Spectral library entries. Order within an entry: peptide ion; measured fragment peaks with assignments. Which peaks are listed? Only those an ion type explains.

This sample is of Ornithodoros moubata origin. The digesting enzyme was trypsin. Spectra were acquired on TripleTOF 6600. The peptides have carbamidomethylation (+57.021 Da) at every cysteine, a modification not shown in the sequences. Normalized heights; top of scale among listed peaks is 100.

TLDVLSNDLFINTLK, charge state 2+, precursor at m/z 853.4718
• 120.078	8 [Imm-F]
• 129.102	7 [y1-H2O]
• 147.113	4 [y1]
• 173.127	4 [internal LS-CO]
• 187.143	31 [a2]
• 201.122	7 [internal LS]
• 215.141	22 [b2]
• 228.133	4 [internal IN]
• 229.115	4 [internal LD]
• 260.194	4 [y2]
• 312.156	5 [b3-H2O]
• 330.165	57 [b3]
• 411.221	6 [b4-H2O]
• 429.234	26 [b4]
• 475.286	10 [y4]
• 488.289	5 [internal LFIN]
• 524.302	5 [b5-H2O]
• 542.311	11 [b5]
• 588.382	11 [y5]
• 629.356	6 [b6]
• 735.434	11 [y6]
• 848.533	9 [y7]
• 963.545	12 [y8]
• 1077.589	20 [y9]
• 1146.609	7 [y10-H2O]
• 1147.608	12 [y10-NH3]
• 1164.626	100 [y10]
• 1259.686	4 [y11-H2O]
• 1277.705	59 [y11]
• 1376.755	17 [y12]
• 1491.812	29 [y13]
Confidence: 0.99